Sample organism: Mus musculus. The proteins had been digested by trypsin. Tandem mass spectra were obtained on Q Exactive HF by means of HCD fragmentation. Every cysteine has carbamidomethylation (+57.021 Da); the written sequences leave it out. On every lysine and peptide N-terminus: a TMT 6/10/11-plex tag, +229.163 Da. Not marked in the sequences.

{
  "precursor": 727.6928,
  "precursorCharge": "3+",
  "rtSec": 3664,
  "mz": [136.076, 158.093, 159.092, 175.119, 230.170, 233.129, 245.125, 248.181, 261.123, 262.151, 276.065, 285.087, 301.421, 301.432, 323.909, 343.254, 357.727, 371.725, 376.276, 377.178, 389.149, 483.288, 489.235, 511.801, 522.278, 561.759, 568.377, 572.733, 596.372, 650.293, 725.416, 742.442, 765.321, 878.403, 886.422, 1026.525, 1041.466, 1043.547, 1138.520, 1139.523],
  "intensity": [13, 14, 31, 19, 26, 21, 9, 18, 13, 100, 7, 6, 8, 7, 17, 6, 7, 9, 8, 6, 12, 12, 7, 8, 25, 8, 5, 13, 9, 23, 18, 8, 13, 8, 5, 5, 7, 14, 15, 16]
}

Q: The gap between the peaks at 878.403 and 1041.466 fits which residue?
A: Between the peaks lies a gap of 163.063, matching tyrosine (Y), for which the residue mass is 163.063.

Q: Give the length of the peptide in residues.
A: 15 residues.

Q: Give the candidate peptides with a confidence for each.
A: RNLEWDPYLDCLDSR (confidence 99%)

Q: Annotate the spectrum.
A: y1 (175.12), y2 (262.15), y3 (377.18), y5 (650.29), y6 (765.32), y7 (878.40), y8 (1041.47), y9 (1138.52), b4 (742.44), b4²⁺ (371.73), b6 (1043.55), b6²⁺ (522.28), y1-NH3 (158.09), y2-NH3 (245.13), b2-NH3 (483.29), b3-NH3 (596.37), b4-NH3 (725.42), b6-NH3 (1026.53), PY-CO internal (233.13), PY internal (261.12), DC internal (276.07), LDC internal (389.15), DPYL internal (489.24), immonium Y (136.08), immonium W (159.09), cleaved tag (230.17), y9 M+1 (1139.52)

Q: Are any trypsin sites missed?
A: 1, located after R1.

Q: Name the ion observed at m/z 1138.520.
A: m/z 1138.520 is y9: the last 9 residues (PYLDCLDSR), charge 1+.

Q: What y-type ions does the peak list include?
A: y1, y2, y3, y5, y6, y7, y8 and y9.

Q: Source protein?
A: Immunoglobulin-like domain-containing receptor 2 (Ildr2, B5TVM2), residues 98 to 112.